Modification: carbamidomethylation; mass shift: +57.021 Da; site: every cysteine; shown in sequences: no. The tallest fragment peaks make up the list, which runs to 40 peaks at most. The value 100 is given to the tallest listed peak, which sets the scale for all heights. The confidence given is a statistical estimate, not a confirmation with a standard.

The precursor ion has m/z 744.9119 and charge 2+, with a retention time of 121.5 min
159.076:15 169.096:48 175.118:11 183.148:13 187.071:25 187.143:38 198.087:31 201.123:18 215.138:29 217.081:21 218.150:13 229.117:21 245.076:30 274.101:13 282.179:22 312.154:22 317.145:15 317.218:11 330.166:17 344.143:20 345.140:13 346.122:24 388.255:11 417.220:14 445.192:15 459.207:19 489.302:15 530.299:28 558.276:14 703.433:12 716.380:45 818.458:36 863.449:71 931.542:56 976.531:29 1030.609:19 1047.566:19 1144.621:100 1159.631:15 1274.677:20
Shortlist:
  LTDEVIDTLTAVAK, 99%
Calculated monoisotopic mass: 1487.8083 Da
Precursor error: +0.6 ppm
Precursor neutral mass: 1487.809 Da
Residues whose order the peaks leave open: L1-T2, T8-L9, A13-K14
Peak annotations:
159.076 15 ?
169.096 48 ?
175.118 11 ?
183.148 13 ?
187.071 25 ?
187.143 38 a2
198.087 31 ?
201.123 18 y2-NH3
215.138 29 b2
217.081 21 ?
218.150 13 y2
229.117 21 ?
245.076 30 ?
274.101 13 ?
282.179 22 ?
312.154 22 b3-H2O
317.145 15 ?
317.218 11 y3
330.166 17 b3
344.143 20 DEV internal
345.140 13 ?
346.122 24 TDE internal
388.255 11 y4
417.220 14 ?
445.192 15 TDEV internal
459.207 19 b4
489.302 15 y5
530.299 28 ?
558.276 14 b5
703.433 12 y7
716.380 45 ?
818.458 36 y8
863.449 71 ?
931.542 56 y9
976.531 29 ?
1030.609 19 y10
1047.566 19 ?
1144.621 100 ?
1159.631 15 ?
1274.677 20 y12

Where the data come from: enzyme=trypsin. MS used: Q Exactive.